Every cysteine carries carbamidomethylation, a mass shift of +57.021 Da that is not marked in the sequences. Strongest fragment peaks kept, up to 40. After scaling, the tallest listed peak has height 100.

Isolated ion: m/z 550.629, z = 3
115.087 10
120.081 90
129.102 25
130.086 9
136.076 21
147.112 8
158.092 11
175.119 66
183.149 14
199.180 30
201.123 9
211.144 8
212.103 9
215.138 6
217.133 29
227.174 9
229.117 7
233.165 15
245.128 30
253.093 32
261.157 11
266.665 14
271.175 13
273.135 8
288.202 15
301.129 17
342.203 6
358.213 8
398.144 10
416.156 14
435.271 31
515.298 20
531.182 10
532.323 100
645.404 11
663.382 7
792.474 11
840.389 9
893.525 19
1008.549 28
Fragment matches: 175.119 -> y1+ | 288.202 -> y2+ | 435.271 -> y3+ | 532.323 -> y4+ | 266.665 -> y4++ | 645.404 -> y5+ | 792.474 -> y6+ | 893.525 -> y7+ | 1008.549 -> y8+ | 227.174 -> b2+ | 342.203 -> b3+ | 158.092 -> y1-NH3+ | 271.175 -> y2-NH3+ | 515.298 -> y4-NH3+ | 840.389 -> b7-H2O+ | 199.180 -> a2+ | 183.149 -> int(IP-CO) | 201.123 -> int(LD-CO) | 211.144 -> int(IP) | 217.133 -> int(PF-CO) | 229.117 -> int(LD) | 233.165 -> int(FI-CO) | 245.128 -> int(PF) | 253.093 -> int(HD) | 261.157 -> int(FI) | 273.135 -> int(YH-CO) | 301.129 -> int(YH) | 358.213 -> int(FIP) | 416.156 -> int(DYH) | 531.182 -> int(DYHD) | 120.081 -> F immonium | 136.076 -> Y immonium
Possible sequences: {"ILDYHDTFIPFLR": "99%"}
Mods: none
Calculated monoisotopic mass: 1648.8613 Da
Cleavages seen: 10 of 12
Observed mass: 1648.865 Da
Termini: one end was not made by the enzyme
Order not fixed by the main ion series: Y4-H5

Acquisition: Proteins were digested with trypsin. Fragmentation technique: HCD.